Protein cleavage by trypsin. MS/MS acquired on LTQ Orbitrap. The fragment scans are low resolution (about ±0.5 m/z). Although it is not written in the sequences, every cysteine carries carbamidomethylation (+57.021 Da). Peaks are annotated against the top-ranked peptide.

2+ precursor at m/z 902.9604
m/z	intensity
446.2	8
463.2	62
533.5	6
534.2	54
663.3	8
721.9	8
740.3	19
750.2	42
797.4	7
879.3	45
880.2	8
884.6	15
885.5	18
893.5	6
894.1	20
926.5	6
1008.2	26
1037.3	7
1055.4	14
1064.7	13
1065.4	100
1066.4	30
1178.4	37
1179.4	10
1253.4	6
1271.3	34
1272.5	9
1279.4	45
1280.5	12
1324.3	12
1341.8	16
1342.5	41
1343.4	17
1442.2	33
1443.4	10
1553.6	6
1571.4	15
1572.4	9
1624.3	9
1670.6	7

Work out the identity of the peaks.
1065.4 y10, 463.2 y4, 534.2 y5, 1279.4 y12, 879.3 y8, 750.2 y7, 1342.5 b12, 1178.4 y11, 1271.3 b11, 1066.4 y10 13C, 1008.2 y9, 894.1 precursor-H2O^2, 740.3 b6, 1343.4 b12 13C, 1571.4 y14, 1055.4 b9, 1280.5 y12 13C, 1179.4 y11 13C, 1572.4 y14 13C, 880.2 y8 13C, 663.3 y6, 721.9 y13^2, 1670.6 y15, 797.4 b7, 1037.3 b9-H2O, 1553.6 y14-H2O, 926.5 b8, 533.5 y10^2, 1253.4 b11-H2O

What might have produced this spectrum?
K(+6.02)VEYTLGEESEAPGQR(+6.02) (0.99)

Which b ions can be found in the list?
b6, b7, b8, b9, b11 and b12.

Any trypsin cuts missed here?
The peptide contains none.

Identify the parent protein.
Eukaryotic translation initiation factor 4 gamma 1 (Eif4g1, Q6NZJ6), residues 1421 to 1436.